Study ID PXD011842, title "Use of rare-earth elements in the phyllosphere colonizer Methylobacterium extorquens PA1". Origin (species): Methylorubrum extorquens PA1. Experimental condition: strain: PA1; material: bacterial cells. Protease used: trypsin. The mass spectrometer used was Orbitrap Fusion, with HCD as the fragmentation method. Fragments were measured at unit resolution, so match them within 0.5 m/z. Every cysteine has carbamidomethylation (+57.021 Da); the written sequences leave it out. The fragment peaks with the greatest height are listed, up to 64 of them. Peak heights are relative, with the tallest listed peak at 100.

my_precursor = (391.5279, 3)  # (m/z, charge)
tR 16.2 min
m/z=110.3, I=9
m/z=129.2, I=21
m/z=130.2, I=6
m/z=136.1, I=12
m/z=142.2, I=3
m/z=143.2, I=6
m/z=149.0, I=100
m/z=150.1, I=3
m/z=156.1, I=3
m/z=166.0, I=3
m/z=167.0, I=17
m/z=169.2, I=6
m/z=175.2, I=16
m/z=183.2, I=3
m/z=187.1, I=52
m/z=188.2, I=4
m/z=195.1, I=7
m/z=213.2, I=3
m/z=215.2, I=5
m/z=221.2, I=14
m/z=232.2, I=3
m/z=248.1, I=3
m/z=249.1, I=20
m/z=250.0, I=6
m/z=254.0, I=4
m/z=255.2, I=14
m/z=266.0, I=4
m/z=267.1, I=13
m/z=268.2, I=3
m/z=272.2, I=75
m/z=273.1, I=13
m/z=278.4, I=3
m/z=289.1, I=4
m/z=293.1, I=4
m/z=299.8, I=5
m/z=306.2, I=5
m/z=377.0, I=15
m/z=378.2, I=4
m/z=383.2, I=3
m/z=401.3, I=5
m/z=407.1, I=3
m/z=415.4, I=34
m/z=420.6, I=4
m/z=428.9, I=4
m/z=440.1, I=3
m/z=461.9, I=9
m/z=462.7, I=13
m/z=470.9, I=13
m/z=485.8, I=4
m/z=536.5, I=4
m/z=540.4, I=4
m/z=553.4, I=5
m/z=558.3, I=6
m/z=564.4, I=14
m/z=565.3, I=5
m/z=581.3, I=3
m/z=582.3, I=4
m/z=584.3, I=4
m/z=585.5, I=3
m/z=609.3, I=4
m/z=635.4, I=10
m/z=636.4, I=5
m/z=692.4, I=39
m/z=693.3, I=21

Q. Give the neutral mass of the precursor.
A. In daltons, 1171.562, from (m/z − 1.00728) × 3.

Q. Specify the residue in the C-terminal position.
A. Arginine, R.

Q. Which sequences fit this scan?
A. TLEHGAYEPR
Probability: 0.99
Competing matches: n/a

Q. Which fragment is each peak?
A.
- 175.2: y1+ +R
- 272.2: y2+ +P
- 401.3: y3+ +E
- 564.4: y4+ +Y
- 635.4: y5+ +A
- 692.4: y6+ +G
- 415.4: y7++ +H
- 215.2: b2+ +TL
- 609.3: b6+
- 255.2: y2-NH3+
- 383.2: y3-H2O+
- 470.9: y8-H2O++
- 187.1: a2+
- 136.1: immonium Y
- 565.3: y4+ isotope
- 636.4: y5+ isotope
- 693.3: y6+ isotope

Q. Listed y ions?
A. y1, y2, y3, y4, y5, y6 and y7.

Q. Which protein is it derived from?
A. Threonine synthase (BK022_13840, A0A1S1P8E9), residues 289 to 298; it is shared, with other genes numbering 2.

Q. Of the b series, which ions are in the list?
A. b2 and b6.